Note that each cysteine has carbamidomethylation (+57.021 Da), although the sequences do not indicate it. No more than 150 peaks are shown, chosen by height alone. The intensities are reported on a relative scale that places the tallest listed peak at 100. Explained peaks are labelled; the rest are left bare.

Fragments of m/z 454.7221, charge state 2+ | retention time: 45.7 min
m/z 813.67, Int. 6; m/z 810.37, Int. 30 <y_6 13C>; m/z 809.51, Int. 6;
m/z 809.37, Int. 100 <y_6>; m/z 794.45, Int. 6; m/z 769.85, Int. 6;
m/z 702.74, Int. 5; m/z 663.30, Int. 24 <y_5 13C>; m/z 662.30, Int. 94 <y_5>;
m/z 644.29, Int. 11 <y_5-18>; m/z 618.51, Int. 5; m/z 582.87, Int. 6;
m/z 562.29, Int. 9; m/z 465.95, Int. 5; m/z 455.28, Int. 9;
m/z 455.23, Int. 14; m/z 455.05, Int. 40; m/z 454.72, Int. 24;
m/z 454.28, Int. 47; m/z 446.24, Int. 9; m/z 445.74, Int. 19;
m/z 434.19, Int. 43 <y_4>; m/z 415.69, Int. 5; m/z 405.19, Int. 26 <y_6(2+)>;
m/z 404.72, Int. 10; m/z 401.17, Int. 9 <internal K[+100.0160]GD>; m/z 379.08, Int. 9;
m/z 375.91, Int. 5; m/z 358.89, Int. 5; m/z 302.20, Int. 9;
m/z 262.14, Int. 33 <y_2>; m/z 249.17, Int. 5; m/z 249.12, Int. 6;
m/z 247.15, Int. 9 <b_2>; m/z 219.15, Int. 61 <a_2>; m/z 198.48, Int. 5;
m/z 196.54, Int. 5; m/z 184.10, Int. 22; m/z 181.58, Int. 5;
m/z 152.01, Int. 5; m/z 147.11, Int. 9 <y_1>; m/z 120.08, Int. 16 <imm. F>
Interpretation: VFK[+100.0160]GDDK
Conf.: 98%
Error: +1.0 ppm | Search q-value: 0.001 | From protein: NADH-cytochrome b5 reductase 2 (MCR1, P36060) | Neutral mass: 907.430 Da | Order not fixed by the main ion series: G4-D5

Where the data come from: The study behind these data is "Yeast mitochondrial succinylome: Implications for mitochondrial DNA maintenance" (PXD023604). This one is from Saccharomyces cerevisiae. Experimental condition: material: mitochondria (mitoplasts); genotype: wild type; extract: anti-succinyllysine enrichment. Enzyme: trypsin. MS2 spectra: HCD, acquired on LTQ Orbitrap Elite.